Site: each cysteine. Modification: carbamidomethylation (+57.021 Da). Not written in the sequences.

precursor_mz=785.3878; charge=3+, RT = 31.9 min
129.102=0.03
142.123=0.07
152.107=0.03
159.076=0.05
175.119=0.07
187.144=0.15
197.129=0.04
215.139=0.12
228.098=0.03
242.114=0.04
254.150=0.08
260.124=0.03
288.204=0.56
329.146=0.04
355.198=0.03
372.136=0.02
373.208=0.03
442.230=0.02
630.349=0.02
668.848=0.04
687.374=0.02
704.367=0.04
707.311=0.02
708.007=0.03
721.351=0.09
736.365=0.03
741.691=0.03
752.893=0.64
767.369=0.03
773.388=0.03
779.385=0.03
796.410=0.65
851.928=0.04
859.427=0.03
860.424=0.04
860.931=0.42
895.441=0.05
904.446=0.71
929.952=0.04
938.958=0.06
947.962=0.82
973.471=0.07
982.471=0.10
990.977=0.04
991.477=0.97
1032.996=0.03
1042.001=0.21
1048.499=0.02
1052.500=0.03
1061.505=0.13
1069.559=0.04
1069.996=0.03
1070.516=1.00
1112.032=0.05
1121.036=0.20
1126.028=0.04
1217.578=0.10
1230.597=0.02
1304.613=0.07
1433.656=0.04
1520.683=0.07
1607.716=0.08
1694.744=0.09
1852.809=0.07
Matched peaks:
175.119 y1
288.204 y2
707.311 y6
668.848 y12++
704.367 y13++
752.893 y14++
796.410 y15++
860.931 y16++
947.962 y18++
991.477 y19++
1042.001 y20++
1070.516 y21++
1121.036 y22++
215.139 b2
373.208 b4
904.446 b18++
851.928 y16-H2O++
938.958 y18-H2O++
982.471 y19-H2O++
1032.996 y20-H2O++
1061.505 y21-H2O++
1112.032 y22-H2O++
197.129 b2-H2O
254.150 b3-H2O
355.198 b4-H2O
442.230 b5-H2O
895.441 b18-H2O++
187.144 a2
779.385 parent-H2O+++
159.076 internal TG
242.114 internal TGT-H2O
260.124 internal TGT
Top candidate: LTGTSSSESPATSK(me3)TAVCGSDLR (0.80)

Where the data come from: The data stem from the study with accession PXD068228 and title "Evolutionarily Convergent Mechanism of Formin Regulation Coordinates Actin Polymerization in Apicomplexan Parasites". The specimen is from Toxoplasma gondii ME49. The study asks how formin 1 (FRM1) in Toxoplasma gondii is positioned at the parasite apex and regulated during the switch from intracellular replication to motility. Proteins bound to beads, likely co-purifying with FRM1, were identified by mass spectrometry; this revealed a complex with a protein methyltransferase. The digesting enzyme was trypsin. The mass spectrometer used for acquisition was Orbitrap Eclipse.